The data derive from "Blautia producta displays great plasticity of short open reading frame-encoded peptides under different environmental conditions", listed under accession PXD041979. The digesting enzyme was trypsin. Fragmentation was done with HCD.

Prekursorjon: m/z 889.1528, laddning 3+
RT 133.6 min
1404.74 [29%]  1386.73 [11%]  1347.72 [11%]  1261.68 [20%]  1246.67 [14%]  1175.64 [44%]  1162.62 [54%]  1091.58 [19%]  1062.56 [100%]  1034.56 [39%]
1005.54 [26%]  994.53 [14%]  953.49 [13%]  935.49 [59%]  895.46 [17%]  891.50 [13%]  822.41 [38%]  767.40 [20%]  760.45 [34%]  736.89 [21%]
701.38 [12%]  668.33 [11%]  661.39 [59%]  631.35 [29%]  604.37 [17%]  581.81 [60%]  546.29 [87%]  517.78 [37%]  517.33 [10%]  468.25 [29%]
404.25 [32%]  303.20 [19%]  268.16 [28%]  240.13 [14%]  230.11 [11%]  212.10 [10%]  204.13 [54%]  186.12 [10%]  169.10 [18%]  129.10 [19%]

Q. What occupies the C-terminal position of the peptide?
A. Lysine, symbol K.

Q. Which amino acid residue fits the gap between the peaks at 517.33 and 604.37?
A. The distance between the peaks is 87.04, which fits the residue mass of serine (S), 87.03.

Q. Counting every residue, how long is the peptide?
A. A total of 31 residues.

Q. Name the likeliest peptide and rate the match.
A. APVPGGGGASALVGAVGTALGNMVGSLTVGK
Confidence in the match: very likely
Close rivals: PAVPGGGGASALVGAVGTALGNMVGSLTVGK - long shot
These differ by one swap of neighbours.

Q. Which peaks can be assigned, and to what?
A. 204.13 -> y2 | 303.20 -> y3 | 404.25 -> y4 | 517.33 -> y5 | 604.37 -> y6 | 661.39 -> y7 | 760.45 -> y8 | 891.50 -> y9 | 1005.54 -> y10 | 1062.56 -> y11 | 1175.64 -> y12 | 1246.67 -> y13 | 1347.72 -> y14 | 1404.74 -> y15 | 169.10 -> b2 | 268.16 -> b3 | 822.41 -> b11 | 935.49 -> b12 | 1034.56 -> b13 | 1091.58 -> b14 | 1162.62 -> b15 | 1261.68 -> b16 | 129.10 -> y1-H2O | 186.12 -> y2-H2O | 1386.73 -> y15-H2O | 212.10 -> PGG internal | 230.11 -> ASA internal

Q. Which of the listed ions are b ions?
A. b2, b3, b11, b12, b13, b14, b15 and b16.

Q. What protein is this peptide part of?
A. Cyclodeaminase/cyclohydrolase family protein (GXM18_01165, A0ABX6J2B3), residues 19 to 49.

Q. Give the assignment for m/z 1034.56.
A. Peak m/z 1034.56 -> b13: the first 13 residues (APVPGGGGASALV), charge 1+.